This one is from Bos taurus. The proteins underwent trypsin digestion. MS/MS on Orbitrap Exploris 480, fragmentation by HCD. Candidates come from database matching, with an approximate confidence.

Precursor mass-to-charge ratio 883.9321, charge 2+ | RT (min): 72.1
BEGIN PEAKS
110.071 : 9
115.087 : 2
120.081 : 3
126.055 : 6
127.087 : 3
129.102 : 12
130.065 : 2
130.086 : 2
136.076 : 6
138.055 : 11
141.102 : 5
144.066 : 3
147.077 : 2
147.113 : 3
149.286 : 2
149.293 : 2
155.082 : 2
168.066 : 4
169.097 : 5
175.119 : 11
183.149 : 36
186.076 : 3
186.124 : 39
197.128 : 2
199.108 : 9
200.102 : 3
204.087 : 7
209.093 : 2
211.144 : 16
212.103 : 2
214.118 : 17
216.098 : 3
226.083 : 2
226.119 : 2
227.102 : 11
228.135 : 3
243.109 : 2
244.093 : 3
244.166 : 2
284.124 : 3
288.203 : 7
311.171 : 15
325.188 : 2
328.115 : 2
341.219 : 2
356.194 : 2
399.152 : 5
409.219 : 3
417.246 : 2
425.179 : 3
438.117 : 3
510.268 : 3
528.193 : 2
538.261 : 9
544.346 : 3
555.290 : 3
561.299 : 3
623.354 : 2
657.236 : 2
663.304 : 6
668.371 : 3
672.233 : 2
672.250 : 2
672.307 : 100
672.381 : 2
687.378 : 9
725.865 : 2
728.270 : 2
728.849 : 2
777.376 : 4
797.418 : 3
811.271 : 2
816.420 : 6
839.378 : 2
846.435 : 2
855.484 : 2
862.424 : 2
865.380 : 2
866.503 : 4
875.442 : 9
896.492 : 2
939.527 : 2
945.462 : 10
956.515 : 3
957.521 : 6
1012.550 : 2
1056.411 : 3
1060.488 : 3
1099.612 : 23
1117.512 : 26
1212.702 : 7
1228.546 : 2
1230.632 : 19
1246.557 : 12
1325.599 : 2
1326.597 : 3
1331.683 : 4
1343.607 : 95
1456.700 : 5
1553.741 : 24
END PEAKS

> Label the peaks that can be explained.
y1 = 175.119; PI-CO internal = 183.149; a2 = 186.124; VP internal = 197.128; PE-CO internal = 199.108; PE-H2O internal = 209.093; PI internal = 211.144; b2 = 214.118; PE internal = 227.102; PEG internal = 284.124; y2 = 288.203; b3 = 311.171; PEGD internal = 399.152; y3 = 417.246; PEGDE internal = 528.193; PEGDEE internal = 657.236; y12-H2O++ = 663.304; y12++ = 672.307; y6 = 687.378; y13++ = 728.849; y14++ = 777.376; y7 = 816.420; y8 = 945.462; y9 = 1060.488; y10 = 1117.512; y11-H2O = 1228.546; y11 = 1246.557; y12-H2O = 1325.599; y12 = 1343.607; y13 = 1456.700; y14 = 1553.741

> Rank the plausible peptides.
  NVPIPEGDEEGNVELR, 99%